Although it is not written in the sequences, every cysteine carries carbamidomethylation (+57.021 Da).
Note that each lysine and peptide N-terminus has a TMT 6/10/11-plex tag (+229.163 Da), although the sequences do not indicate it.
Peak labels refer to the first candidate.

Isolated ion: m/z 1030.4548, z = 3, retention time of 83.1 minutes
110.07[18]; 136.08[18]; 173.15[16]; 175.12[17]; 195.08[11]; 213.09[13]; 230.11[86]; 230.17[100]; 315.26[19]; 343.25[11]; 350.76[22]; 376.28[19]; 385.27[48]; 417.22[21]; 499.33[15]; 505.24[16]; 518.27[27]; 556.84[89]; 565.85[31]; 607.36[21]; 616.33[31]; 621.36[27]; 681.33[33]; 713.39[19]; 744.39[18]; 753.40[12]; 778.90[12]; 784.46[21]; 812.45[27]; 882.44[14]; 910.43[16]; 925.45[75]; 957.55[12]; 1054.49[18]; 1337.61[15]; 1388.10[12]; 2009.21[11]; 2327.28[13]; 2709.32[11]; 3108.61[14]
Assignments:
y1 +R	175.12
y4 +GQG	417.22
y5 +T	518.27
y6 +Y	681.33
y8 +PF	925.45
y9 +E	1054.49
y12 +PGE	1337.61
b1 +L	343.25
b2^2 +K	350.76
b3-98^2	385.27
b5-98^2	499.33
b6-98^2	556.84
b7-98^2	621.36
b9-98^2	744.39
a1	315.26
immonium Y	136.08
whole tag	230.17
Shortlist: {"LKS[Phospho]VEDEMDS[Phospho]PGEEPFYTGQGR": "99%"}
Monoisotopic mass: 3088.3544 Da; Intensity explained: 56%; Cleavages seen: 9 of 21; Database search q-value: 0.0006; Protein: Nuclear factor 1 A-type (NFIA, Q12857); Location: 278-299; Measured neutral mass: 3088.343 Da; Order not shown by the fragments: S3-S10, P11-E13, P15-F16, G19-G21

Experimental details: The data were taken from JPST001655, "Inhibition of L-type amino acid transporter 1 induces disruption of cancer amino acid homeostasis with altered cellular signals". Derived from Homo sapiens. The enzyme used for digestion was trypsin. Instrument used: Q Exactive.